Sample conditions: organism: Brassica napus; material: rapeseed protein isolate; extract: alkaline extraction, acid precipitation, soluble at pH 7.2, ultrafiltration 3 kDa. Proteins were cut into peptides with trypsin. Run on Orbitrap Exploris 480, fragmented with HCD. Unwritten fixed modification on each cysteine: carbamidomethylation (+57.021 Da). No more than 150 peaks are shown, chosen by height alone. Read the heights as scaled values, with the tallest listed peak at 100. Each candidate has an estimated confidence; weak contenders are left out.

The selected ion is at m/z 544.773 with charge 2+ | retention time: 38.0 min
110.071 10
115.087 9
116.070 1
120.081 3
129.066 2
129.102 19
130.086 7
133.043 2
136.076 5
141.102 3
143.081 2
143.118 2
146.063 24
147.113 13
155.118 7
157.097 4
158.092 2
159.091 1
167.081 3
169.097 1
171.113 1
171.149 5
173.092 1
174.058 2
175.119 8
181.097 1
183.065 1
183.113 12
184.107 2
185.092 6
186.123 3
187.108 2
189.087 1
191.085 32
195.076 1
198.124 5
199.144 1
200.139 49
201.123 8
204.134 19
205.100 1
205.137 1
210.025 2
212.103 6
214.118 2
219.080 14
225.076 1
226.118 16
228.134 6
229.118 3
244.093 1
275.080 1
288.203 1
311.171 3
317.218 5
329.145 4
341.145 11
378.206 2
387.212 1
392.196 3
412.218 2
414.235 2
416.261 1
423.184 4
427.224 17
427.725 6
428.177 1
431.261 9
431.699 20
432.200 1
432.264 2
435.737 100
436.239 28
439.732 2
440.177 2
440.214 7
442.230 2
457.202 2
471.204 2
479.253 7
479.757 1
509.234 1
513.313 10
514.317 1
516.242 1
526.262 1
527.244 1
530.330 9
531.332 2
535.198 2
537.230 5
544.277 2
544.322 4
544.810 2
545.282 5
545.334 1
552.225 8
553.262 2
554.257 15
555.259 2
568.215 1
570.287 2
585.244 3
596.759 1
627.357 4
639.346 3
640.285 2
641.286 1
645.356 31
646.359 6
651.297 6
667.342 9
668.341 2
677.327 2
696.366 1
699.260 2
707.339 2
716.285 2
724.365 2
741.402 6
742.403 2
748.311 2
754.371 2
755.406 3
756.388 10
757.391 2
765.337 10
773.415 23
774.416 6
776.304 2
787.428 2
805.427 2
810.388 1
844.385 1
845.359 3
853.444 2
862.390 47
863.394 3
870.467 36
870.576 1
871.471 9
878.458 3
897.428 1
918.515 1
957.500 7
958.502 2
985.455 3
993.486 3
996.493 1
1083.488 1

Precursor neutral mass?
Subtract 1.00728 from the m/z and multiply the result by 2: 1087.531 Da.

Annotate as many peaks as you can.
147.11 is y1, 204.13 is y2, 317.22 is y3, 431.26 is y4, 530.33 is y5, 645.36 is y6, 773.42 is y7, 387.21 is y7++, 870.47 is y8, 435.74 is y8++, 957.50 is y9, 479.25 is y9++, 219.08 is b2, 129.10 is y1-H2O, 130.09 is y1-NH3, 186.12 is y2-H2O, 187.11 is y2-NH3, 414.24 is y4-NH3, 755.41 is y7-H2O, 756.39 is y7-NH3, 378.21 is y7-H2O++, 853.44 is y8-NH3, 427.22 is y8-NH3++, 191.09 is a2, 143.12 is IG-CO internal, 157.10 is SP-CO internal, 167.08 is SP-H2O internal, 171.11 is IG internal, 185.09 is SP internal, 198.12 is PQ-CO internal, 200.14 is NI-CO internal, 214.12 is VN internal, 226.12 is PQ internal, 228.13 is NI internal, 244.09 is QD internal, 329.15 is DVN internal, 341.15 is PQD internal, 428.18 is SPQD internal, 440.21 is PQDV internal, 442.23 is DVNI internal, 457.20 is QDVN internal, 554.26 is PQDVN internal, 667.34 is PQDVNI internal, 205.14 is y2 isotope, 427.73 is y8-NH3++ isotope, 432.26 is y4 isotope, 436.24 is y8++ isotope, 479.76 is y9++ isotope, 531.33 is y5 isotope, 555.26 is PQDVN internal isotope, 646.36 is y6 isotope, 668.34 is PQDVNI internal isotope, 757.39 is y7-NH3 isotope, 774.42 is y7 isotope, 871.47 is y8 isotope, 958.50 is y9 isotope

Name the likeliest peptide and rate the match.
MSPQDVNIGK
Probability correct: 99%

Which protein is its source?
BnaCnng34690D protein (BnaCnng34690D, A0A078J7H4, Brassica napus), residues 174 to 183.

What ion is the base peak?
Assignment for m/z 435.737: y8++, i.e. the last 8 residues (PQDVNIGK), charge 2+.

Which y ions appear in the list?
y1, y2, y3, y4, y5, y6, y7, y8 and y9.

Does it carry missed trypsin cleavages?
None present.